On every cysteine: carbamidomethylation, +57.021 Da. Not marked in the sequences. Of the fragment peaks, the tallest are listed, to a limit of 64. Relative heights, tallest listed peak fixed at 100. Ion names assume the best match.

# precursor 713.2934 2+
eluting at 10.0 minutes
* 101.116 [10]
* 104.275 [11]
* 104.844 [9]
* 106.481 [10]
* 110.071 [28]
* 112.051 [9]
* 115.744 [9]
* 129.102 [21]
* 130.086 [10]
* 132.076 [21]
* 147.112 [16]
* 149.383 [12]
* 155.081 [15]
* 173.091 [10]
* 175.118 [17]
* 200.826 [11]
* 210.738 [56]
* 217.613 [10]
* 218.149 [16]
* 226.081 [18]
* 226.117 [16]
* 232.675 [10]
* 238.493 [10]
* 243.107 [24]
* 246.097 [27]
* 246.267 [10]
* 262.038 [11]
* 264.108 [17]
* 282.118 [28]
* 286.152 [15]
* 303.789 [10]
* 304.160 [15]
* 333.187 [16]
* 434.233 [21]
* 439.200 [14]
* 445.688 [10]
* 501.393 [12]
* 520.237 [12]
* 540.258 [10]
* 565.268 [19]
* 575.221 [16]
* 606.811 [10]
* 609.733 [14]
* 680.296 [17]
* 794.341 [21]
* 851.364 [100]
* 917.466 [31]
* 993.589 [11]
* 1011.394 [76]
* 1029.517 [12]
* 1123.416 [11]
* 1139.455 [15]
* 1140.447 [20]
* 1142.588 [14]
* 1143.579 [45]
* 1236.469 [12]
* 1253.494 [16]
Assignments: 175.118 y1, 333.187 y3, 434.233 y4, 565.268 y5, 680.296 y6, 794.341 y7, 851.364 y8, 1011.394 y9, 1139.455 y10, 1253.494 y11, 173.091 b2, 575.221 b5, 1236.469 y11-NH3, 155.081 b2-H2O
Peptide matches:
1. ATNQCGNDMTSAR: secure
Calculated monoisotopic mass: 1424.5773 Da | Error: -3.5 ppm | Intensity explained: 35% | Bonds covered: 10 of 12 | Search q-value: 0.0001 | Order not shown by the fragments: A1-T2, S11-A12

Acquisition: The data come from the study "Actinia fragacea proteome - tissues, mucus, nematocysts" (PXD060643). The analysed material came from Actinia fragacea. The proteins had been digested by trypsin. The peptide ions were fragmented by HCD; the mass spectrometer was Q Exactive HF.